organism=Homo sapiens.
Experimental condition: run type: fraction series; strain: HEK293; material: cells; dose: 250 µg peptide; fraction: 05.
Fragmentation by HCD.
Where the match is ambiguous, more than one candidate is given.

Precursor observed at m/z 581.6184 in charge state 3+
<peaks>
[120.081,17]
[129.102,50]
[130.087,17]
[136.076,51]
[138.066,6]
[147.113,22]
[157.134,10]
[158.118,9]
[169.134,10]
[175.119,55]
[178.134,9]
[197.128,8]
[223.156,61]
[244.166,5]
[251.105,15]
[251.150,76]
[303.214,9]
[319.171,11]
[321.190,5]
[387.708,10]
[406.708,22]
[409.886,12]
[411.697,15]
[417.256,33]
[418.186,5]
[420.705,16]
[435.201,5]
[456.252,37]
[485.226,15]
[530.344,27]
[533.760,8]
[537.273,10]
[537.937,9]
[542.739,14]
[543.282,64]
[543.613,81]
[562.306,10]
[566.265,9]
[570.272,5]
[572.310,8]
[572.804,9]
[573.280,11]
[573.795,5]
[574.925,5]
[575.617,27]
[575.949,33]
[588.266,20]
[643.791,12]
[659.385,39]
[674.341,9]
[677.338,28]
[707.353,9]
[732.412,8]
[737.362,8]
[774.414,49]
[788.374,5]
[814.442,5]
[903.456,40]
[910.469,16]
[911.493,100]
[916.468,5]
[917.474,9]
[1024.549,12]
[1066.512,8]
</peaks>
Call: DYRNKYEDEINKR, probability 0.99
PTMs: none
Formula: C74H115N23O26
Precursor mass error: -2.9 ppm
Backbone bonds with an ion: 10 of 12
Precursor neutral mass: 1741.833 Da
Order not fixed by the main ion series: Y2-R3, N4-K5
Fragment assignments:
y12+++ 13C: 543.613
y12+++: 543.282
y1: 175.119
immonium Y: 136.076
y6: 774.414
y7: 903.456
y5: 659.385
y3: 417.256
precursor-NH3+++: 575.949
b5: 677.338
y4: 530.344
precursor-H2O+++: 575.617
b6++: 420.705
b6-H2O++: 411.697
a2: 251.105
b7++: 485.226
b8++: 542.739
y6++: 387.708
y2: 303.214
y8++: 533.760
y8: 1066.512
b3: 435.201
y5-H2O++: 321.190